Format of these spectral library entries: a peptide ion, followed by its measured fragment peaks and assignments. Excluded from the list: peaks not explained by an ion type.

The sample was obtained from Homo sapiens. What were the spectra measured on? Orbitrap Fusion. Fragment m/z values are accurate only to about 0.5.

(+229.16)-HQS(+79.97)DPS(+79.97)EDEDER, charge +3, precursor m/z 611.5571
moz: 175.09 | h: 13.44 | id: y1+
moz: 184.05 | h: 6.62 | id: b1++
moz: 248.04 | h: 11.11 | id: b2++
moz: 282.74 | h: 11.80 | id: b3-H3PO4++
moz: 304.12 | h: 87.45 | id: y2+
moz: 331.65 | h: 15.84 | id: b3++
moz: 339.18 | h: 6.75 | id: a1+
moz: 340.17 | h: 100.00 | id: b4-H3PO4++
moz: 367.19 | h: 39.33 | id: b1+
moz: 388.88 | h: 14.77 | id: b5-H3PO4++
moz: 419.13 | h: 5.36 | id: y3+
moz: 495.29 | h: 11.85 | id: b2+
moz: 528.55 | h: 8.07 | id: y8++
moz: 548.16 | h: 16.36 | id: y4+
moz: 564.21 | h: 6.74 | id: b3-H3PO4+
moz: 578.92 | h: 17.44 | id: precursor-H3PO4+++
moz: 662.14 | h: 4.26 | id: b3+
moz: 663.12 | h: 19.76 | id: y5+
moz: 679.31 | h: 65.14 | id: b4-H3PO4+
moz: 680.25 | h: 9.91 | id: b4-H3PO4+ 13C
moz: 774.23 | h: 8.33 | id: y6-H2O+
moz: 777.27 | h: 11.90 | id: b4+
moz: 792.28 | h: 8.64 | id: y6+
moz: 861.21 | h: 21.35 | id: y7-H3PO4+
Confidence in the match: 99%

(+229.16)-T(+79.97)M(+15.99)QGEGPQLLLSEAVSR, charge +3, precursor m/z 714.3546
moz: 175.11 | h: 18.84 | id: y1+
moz: 262.08 | h: 15.27 | id: y2+
moz: 432.23 | h: 26.13 | id: y4+
moz: 568.87 | h: 17.85 | id: b8-H2O++
moz: 577.73 | h: 25.76 | id: b8++
moz: 634.18 | h: 36.78 | id: b9++
moz: 648.04 | h: 77.67 | id: y6+
moz: 681.74 | h: 63.19 | id: precursor-H3PO4+++
moz: 686.30 | h: 61.45 | id: b3+
moz: 743.38 | h: 15.65 | id: b4+ or y7-H2O+
moz: 761.36 | h: 100.00 | id: y7+
moz: 791.13 | h: 14.23 | id: b12++
moz: 831.27 | h: 22.29 | id: b6-H3PO4+
moz: 872.27 | h: 47.18 | id: b5+
moz: 874.30 | h: 60.45 | id: y8+
moz: 875.37 | h: 19.17 | id: y8+ 13C
moz: 929.23 | h: 36.31 | id: b6+
moz: 987.43 | h: 27.36 | id: y9+
moz: 1154.57 | h: 21.37 | id: b8+
Confidence in the match: 99%